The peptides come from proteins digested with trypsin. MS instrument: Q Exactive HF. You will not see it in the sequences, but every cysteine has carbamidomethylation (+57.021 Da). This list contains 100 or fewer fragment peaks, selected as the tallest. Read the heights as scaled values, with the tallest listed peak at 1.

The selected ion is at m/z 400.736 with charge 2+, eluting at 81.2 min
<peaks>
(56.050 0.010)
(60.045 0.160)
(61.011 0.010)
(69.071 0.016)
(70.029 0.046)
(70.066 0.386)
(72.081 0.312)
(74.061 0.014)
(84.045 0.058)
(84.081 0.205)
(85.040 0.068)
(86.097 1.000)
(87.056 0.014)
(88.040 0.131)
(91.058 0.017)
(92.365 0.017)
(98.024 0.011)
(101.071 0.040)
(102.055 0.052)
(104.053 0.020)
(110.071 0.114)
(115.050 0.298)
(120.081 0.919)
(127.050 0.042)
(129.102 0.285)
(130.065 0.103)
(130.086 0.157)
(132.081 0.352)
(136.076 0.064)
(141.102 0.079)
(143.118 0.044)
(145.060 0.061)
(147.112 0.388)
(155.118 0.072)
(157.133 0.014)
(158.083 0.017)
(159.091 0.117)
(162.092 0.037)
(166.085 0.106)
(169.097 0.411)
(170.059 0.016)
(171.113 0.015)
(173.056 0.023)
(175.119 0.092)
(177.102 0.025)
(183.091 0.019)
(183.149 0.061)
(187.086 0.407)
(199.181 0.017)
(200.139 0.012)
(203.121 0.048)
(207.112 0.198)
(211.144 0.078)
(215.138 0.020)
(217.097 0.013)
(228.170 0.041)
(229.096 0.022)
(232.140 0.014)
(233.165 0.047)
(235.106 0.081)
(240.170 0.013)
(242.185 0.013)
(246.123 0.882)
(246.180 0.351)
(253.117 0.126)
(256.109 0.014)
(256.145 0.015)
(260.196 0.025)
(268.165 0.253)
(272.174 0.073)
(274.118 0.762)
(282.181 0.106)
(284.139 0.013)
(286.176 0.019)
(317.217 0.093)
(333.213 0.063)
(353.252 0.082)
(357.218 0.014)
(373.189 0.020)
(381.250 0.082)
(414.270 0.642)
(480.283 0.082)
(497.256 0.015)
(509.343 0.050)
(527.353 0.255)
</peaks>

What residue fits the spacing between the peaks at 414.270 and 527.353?
The difference is 113.083, which corresponds to leucine or isoleucine (L/I), residue mass 113.084.

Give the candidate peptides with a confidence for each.
* SWIPAVK (prob. 99%)

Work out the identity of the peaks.
147.112 (y1); 246.180 (y2); 317.217 (y3); 414.270 (y4); 527.353 (y5); 357.218 (y6^2); 274.118 (b2); 129.102 (y1-18); 130.086 (y1-17); 228.170 (y2-18); 256.109 (b2-18); 60.045 (a1); 246.123 (a2); 141.102 (internal-PA-28); 143.118 (internal-AV-28); 169.097 (internal-PA); 171.113 (internal-AV); 183.149 (internal-IP-28); 211.144 (internal-IP); 268.165 (internal-PAV); 282.181 (internal-IPA); 381.250 (internal-IPAV); 70.066 (imm. P); 72.081 (imm. V); 84.081 (imm. K-17); 86.097 (imm. L/I); 159.091 (imm. W)

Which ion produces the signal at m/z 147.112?
The signal at m/z 147.112 is annotated y1: the last residue (K), charge 1+.

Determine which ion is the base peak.
The peak at m/z 86.097 belongs to imm. L/I, i.e. the immonium ion of leucine or isoleucine.

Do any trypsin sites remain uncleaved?
None present.

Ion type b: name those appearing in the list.
b2.